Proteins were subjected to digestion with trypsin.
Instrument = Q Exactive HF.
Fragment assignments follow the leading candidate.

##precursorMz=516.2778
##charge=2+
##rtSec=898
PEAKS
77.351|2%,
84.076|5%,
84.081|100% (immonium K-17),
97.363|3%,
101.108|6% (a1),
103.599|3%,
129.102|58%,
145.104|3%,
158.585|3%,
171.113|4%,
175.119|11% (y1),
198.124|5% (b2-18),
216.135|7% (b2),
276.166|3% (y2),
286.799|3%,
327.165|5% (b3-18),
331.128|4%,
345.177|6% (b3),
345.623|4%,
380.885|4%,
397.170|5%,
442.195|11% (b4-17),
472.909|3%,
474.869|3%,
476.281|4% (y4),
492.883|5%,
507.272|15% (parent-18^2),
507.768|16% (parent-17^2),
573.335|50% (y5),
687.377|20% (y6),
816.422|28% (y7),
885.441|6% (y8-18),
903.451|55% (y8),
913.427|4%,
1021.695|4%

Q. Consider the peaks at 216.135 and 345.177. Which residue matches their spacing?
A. A difference of 129.042 is observed; it matches glutamate (E), residue mass 129.043.

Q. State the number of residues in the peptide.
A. The peptide is 9 residues long.

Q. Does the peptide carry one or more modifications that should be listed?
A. No, none to report.

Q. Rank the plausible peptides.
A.
  KSENPSITR 0.99